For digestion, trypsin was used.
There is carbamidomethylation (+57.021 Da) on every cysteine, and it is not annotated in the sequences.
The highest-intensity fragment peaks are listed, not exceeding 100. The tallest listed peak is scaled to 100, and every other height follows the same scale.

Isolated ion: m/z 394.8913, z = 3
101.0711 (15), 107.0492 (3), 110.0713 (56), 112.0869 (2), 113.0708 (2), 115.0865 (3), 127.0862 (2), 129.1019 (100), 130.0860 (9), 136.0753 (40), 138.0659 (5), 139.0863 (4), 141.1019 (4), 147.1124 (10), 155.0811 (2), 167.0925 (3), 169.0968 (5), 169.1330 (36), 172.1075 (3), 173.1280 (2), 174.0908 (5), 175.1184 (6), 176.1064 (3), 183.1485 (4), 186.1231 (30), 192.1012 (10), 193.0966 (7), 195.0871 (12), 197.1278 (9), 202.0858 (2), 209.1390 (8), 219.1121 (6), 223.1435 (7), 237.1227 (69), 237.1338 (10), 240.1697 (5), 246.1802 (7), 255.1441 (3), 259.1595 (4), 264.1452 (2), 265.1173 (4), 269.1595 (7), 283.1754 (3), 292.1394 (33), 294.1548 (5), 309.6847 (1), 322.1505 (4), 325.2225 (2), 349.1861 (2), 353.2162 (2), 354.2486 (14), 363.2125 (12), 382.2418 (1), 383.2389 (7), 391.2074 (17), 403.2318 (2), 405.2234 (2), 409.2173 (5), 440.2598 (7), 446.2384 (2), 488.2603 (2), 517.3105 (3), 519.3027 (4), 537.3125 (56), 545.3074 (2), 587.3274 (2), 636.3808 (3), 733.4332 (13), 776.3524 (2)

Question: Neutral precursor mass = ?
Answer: Neutral mass: 1181.652 Da; formula: (m/z − 1.00728) × 3.

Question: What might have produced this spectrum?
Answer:
* TYGKPVPGHVK (0.99)

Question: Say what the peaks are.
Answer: immonium H 110.07; y1-H2O 129.10; y1-NH3 130.09; immonium Y 136.08; y1 147.11; a2 237.12; y2 246.18; b2 265.12; y5++ 269.16; internal GKP 283.18; internal PGH 292.14; internal GHV 294.15; internal KPV 325.22; internal YGK 349.19; internal GKPV 382.24; y3 383.24; internal VPGH 391.21; y4 440.26; internal YGKP 446.24; internal PVPGH 488.26; y5 537.31; internal PVPGHV 587.33; y6 636.38; y7 733.43

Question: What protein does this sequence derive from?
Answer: Alpha-1-inhibitor 3 (A1i3, P14046), residues 255 to 265; the same sequence is also encoded elsewhere (other genes: 2).

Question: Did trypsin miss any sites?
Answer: None were missed.

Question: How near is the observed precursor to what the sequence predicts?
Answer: Calc. m/z 394.8925, error -3.1 ppm.

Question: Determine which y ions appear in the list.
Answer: y1, y2, y3, y4, y5, y6 and y7.